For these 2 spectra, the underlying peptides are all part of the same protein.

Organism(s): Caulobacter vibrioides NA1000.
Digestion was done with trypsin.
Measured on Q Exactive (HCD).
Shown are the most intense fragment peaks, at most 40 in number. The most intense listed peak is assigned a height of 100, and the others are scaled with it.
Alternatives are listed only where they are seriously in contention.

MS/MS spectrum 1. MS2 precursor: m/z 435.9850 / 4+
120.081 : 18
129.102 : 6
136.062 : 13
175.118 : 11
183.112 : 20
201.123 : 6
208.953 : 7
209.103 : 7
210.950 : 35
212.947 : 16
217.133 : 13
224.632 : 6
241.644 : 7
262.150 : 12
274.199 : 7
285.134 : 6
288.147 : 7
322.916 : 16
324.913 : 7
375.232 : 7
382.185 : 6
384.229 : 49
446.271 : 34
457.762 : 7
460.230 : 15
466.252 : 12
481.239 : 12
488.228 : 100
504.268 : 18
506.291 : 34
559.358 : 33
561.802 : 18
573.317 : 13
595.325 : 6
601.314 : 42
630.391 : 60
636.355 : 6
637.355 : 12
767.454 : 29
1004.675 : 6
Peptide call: MRAEIEPFHAIAISR
P(correct): 99%
Alternative assignments: none found
Peak identities:
175.118,y1
262.150,y2
375.232,y3
446.271,y4
559.358,y5
630.391,y6
767.454,y7
384.229,y7++
457.762,y8++
506.291,y9++
288.147,b2
488.228,b4
601.314,b5
561.802,y10-H2O++
460.230,a4
573.317,a5
183.112,int(IS-H2O)
201.123,int(IS)
209.103,int(HA)
285.134,int(FH)
382.185,int(PFH)
120.081,immonium F

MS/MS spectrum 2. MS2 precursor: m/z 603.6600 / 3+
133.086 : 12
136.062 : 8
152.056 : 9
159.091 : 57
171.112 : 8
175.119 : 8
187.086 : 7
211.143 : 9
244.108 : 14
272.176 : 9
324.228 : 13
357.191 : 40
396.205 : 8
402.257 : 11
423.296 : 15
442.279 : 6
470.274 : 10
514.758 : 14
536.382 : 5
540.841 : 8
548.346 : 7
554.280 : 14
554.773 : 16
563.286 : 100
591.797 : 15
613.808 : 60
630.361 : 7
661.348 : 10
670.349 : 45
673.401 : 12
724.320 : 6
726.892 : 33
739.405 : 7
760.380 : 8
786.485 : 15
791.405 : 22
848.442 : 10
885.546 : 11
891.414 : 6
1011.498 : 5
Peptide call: LGWLLTPPGEDLDRAR
P(correct): 99%
Alternative assignments: none found
Peak identities:
175.119,y1
402.257,y3
630.361,y5
514.758,y9++
563.286,y10++
613.808,y11++
670.349,y12++
726.892,y13++
848.442,y15++
171.112,b2
357.191,b3
470.274,b4
554.280,y10-H2O++
554.773,y10-NH3++
661.348,y12-H2O++
442.279,a4
244.108,int(GW)
159.091,immonium W

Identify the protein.
Aminotransferase (CCNA_02539, A0A0H3CCD5).

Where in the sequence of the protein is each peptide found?
MRAEIEPFHAIAISR (1-15), LGWLLTPPGEDLDRAR (232-247).

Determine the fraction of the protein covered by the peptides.
31 of 381 residues; coverage 8%.